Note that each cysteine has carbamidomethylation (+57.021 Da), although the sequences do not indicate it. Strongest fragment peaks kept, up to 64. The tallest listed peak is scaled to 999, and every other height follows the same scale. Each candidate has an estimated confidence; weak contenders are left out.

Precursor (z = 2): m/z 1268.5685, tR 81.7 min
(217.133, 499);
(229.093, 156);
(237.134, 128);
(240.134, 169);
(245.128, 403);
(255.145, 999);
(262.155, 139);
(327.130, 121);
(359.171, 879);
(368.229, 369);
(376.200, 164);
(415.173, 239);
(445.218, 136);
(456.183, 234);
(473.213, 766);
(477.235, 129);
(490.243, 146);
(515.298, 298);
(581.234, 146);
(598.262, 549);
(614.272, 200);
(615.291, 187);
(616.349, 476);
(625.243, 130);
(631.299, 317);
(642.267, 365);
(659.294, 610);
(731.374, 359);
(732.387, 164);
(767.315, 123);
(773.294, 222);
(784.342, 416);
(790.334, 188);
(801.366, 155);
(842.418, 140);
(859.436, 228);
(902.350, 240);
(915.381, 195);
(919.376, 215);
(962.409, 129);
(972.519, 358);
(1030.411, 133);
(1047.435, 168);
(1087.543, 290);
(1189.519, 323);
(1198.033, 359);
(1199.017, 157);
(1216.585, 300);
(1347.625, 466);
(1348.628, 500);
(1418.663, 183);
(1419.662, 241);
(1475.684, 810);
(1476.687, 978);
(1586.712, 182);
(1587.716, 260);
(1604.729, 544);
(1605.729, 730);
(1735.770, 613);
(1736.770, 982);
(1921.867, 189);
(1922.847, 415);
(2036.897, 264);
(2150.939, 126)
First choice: AAPFNNWMEGAMEDLQDTFIVH
Reliability: very high
Monoisotopic mass: 2535.1199 Da; Precursor error: +1.0 ppm; Cleavages seen: 16 of 21; Taxon: Homo sapiens
Peaks accounted for:
(217.133, 499) int. PF-CO;
(229.093, 156) int. NN;
(237.134, 128) y2-H2O;
(240.134, 169) b3;
(245.128, 403) int. PF;
(255.145, 999) y2;
(262.155, 139) ?;
(327.130, 121) ?;
(359.171, 879) int. PFN;
(368.229, 369) y3;
(376.200, 164) ?;
(415.173, 239) int. NNW;
(445.218, 136) ?;
(456.183, 234) ?;
(473.213, 766) int. PFNN;
(477.235, 129) int. DTFI;
(490.243, 146) ?;
(515.298, 298) y4;
(581.234, 146) ?;
(598.262, 549) b6-NH3;
(614.272, 200) ?;
(615.291, 187) b6;
(616.349, 476) y5;
(625.243, 130) ?;
(631.299, 317) ?;
(642.267, 365) ?;
(659.294, 610) int. PFNNW;
(731.374, 359) y6;
(732.387, 164) ?;
(767.315, 123) ?;
(773.294, 222) ?;
(784.342, 416) b7-NH3;
(790.334, 188) int. PFNNWM;
(801.366, 155) b7;
(842.418, 140) ?;
(859.436, 228) y7;
(902.350, 240) ?;
(915.381, 195) b8-NH3;
(919.376, 215) ?;
(962.409, 129) ?;
(972.519, 358) y8;
(1030.411, 133) ?;
(1047.435, 168) ?;
(1087.543, 290) y9;
(1189.519, 323) b11;
(1198.033, 359) ?;
(1199.017, 157) ?;
(1216.585, 300) y10;
(1347.625, 466) y11;
(1348.628, 500) y11 isotope;
(1418.663, 183) y12;
(1419.662, 241) y12 isotope;
(1475.684, 810) y13;
(1476.687, 978) y13 isotope;
(1586.712, 182) y14-H2O;
(1587.716, 260) y14-NH3;
(1604.729, 544) y14;
(1605.729, 730) y14 isotope;
(1735.770, 613) y15;
(1736.770, 982) y15 isotope;
(1921.867, 189) y16;
(1922.847, 415) ?;
(2036.897, 264) ?;
(2150.939, 126) ?

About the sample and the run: Biological source: Homo sapiens. Fragmentation was done with HCD.